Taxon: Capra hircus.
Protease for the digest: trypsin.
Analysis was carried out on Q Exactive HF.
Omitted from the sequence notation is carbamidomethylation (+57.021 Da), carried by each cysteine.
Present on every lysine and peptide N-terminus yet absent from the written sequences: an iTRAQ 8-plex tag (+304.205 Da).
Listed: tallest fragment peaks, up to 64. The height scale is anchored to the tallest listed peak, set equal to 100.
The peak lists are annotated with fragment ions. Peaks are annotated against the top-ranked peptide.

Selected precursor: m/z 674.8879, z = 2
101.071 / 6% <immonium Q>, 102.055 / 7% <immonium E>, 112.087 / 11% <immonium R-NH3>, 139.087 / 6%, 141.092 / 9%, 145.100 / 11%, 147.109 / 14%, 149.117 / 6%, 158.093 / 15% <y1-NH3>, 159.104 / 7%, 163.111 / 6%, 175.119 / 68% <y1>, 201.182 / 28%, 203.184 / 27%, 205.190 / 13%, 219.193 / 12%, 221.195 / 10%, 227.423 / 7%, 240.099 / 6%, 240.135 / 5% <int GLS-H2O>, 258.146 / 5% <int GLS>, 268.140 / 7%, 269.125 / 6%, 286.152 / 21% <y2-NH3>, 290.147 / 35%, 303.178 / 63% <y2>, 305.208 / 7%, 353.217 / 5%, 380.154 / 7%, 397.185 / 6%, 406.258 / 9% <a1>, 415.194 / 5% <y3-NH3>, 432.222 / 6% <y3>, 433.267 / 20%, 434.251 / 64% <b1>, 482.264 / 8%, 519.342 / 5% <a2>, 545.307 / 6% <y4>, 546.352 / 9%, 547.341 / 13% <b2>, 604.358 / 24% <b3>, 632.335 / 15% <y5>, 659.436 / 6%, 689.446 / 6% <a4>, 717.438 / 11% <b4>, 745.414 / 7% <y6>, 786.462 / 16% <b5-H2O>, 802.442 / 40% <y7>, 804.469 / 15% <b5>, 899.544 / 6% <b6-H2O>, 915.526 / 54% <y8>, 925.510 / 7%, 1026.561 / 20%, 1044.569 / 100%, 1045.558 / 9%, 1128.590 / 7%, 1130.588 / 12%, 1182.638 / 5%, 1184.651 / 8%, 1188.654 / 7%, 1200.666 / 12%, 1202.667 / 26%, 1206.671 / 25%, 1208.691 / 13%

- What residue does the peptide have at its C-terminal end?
  Residue: arginine (R).

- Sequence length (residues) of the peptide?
  Residues: 9.

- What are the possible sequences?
  ELGLSLEQR (prob. 99%)